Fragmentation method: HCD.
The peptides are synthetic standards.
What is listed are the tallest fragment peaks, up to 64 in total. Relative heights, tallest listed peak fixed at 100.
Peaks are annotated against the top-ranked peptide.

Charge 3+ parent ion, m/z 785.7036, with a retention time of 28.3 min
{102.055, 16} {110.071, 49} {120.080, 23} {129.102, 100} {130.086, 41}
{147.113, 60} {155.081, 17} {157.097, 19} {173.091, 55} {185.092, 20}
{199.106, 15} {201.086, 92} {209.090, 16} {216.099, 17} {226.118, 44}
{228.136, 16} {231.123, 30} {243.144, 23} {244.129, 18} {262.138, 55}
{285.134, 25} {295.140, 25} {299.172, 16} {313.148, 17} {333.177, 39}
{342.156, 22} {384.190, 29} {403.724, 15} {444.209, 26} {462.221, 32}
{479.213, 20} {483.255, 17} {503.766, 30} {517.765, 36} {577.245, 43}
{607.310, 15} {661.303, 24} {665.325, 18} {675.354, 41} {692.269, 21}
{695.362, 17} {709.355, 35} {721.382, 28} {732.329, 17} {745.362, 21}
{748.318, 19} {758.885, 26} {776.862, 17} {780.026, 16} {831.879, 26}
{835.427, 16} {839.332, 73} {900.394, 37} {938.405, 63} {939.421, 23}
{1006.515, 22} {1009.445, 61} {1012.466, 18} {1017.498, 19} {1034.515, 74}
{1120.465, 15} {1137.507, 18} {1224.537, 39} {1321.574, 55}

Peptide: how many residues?
Residues: 21.

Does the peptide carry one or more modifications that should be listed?
No modification to report.

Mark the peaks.
| m/z | ion |
|---|---|
| 147.113 | y1 |
| 262.138 | y2 |
| 333.177 | y3 |
| 462.221 | y4 |
| 577.245 | y5 |
| 692.269 | y6 |
| 839.332 | y7 |
| 938.405 | y8 |
| 1009.445 | y9 |
| 1137.507 | y10 |
| 1224.537 | y11 |
| 1321.574 | y12 |
| 661.303 | y12^2 |
| 831.879 | y15^2 |
| 900.394 | y16^2 |
| 201.086 | b2 |
| 1034.515 | b9 |
| 517.765 | b9^2 |
| 709.355 | b13^2 |
| 758.885 | b14^2 |
| 129.102 | y1-H2O |
| 130.086 | y1-NH3 |
| 244.129 | y2-H2O |
| 444.209 | y4-H2O |
| 1120.465 | y10-NH3 |
| 1012.466 | y18-H2O^2 |
| 675.354 | b6-H2O |
| 1017.498 | b9-NH3 |
| 665.325 | b12-NH3^2 |
| 173.091 | a2 |
| 1006.515 | a9 |
| 780.026 | parent-NH3^3 |
| 157.097 | int(PS-CO) |
| 185.092 | int(PS) |
| 216.099 | int(SQ) |
| 228.136 | int(LN) |
| 243.144 | int(NK) |
| 285.134 | int(HF) |
| 295.140 | int(PSQ-H2O) |
| 299.172 | int(QAV) |
| 313.148 | int(PSQ) |
| 342.156 | int(HFG) |
| 384.190 | int(PSQA) |
| 479.213 | int(HFGH) |
| 483.255 | int(PSQAV) |
| 102.055 | imm E |
| 110.071 | imm H |
| 120.080 | imm F |

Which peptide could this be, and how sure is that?
AELNKHFGHPSQAVFDDEADK
Est. probability: 0.99

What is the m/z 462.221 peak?
The peak at m/z 462.221 is the ion y4, which here means the last 4 residues (EADK), charge 1+.

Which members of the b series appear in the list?
b2, b9, b13 and b14.

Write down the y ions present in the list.
y1, y2, y3, y4, y5, y6, y7, y8, y9, y10, y11, y12, y15 and y16.